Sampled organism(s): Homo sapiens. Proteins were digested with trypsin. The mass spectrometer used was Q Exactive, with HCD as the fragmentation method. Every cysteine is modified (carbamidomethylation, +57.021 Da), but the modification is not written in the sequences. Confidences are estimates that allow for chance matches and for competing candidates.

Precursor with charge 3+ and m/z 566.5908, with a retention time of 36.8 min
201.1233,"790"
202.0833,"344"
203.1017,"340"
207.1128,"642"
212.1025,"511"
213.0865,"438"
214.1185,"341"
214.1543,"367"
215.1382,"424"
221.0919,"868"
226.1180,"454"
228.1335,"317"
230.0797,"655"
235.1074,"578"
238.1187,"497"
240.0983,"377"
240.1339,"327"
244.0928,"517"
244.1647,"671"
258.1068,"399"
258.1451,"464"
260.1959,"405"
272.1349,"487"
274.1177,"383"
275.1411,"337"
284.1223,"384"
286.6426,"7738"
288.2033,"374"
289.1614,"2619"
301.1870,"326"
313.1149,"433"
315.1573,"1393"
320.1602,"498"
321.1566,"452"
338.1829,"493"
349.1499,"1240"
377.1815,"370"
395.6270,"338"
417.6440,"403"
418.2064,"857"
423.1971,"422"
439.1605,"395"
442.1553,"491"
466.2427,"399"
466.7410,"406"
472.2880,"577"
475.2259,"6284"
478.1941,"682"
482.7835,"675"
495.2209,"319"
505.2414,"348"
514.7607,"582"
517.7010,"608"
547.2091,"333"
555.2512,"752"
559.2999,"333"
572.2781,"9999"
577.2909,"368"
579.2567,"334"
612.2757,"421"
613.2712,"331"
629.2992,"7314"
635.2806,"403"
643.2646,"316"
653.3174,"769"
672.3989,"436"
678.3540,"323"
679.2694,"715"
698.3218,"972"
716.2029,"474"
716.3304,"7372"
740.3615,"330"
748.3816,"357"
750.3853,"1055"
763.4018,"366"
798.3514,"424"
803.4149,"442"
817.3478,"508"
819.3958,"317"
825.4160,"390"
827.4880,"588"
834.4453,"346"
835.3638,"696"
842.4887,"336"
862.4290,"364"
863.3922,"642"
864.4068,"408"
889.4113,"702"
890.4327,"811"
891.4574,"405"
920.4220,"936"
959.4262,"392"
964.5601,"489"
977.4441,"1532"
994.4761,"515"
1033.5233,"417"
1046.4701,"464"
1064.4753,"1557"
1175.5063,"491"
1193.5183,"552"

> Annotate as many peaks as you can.
572.2781 y(5), 286.6426 y(5)^2, 716.3304 y(7), 629.2992 y(6), 475.2259 y(4), 289.1614 y(2), 1064.4753 y(11), 977.4441 y(10), 315.1573 y(6)^2, 349.1499 int. YGQ, 698.3218 y(7)-H2O, 920.4220 y(9), 221.0919 int. YG, 418.2064 y(3), 555.2512 y(5)-NH3, 835.3638 b(9), 478.1941 int. YGQE, 207.1128 int. FS-CO, 863.3922 y(8), 235.1074 int. FS, 1193.5183 y(12), 244.0928 int. EN, 212.1025 int. GPG, 817.3478 b(9)-H2O, 320.1602 b(3), 238.1187 y(4)^2, 1175.5063 y(12)-H2O, 272.1349 y(2)-NH3, 1046.4701 y(11)-H2O, 423.1971 y(8)-H2O^2, 612.2757 y(6)-NH3, 258.1068 int. QE, 959.4262 y(10)-H2O, 284.1223 int. PGE, 240.0983 int. QE-H2O, 377.1815 b(4), 505.2414 b(5), 202.0833 int. SGG

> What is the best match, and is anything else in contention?
GVYGQESGGFSGPGENR
Certainty: very strong

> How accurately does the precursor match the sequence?
The calculated m/z equals 566.5887; accordingly, the error equals +3.8 ppm.

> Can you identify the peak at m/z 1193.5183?
m/z 1193.5183: y(12), the last 12 residues (ESGGFSGPGENR), charge 1+.

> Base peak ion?
The peak at m/z 572.2781 is the ion y(5), which here means the last 5 residues (PGENR), charge 1+.

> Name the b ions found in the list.
b3, b4, b5 and b9.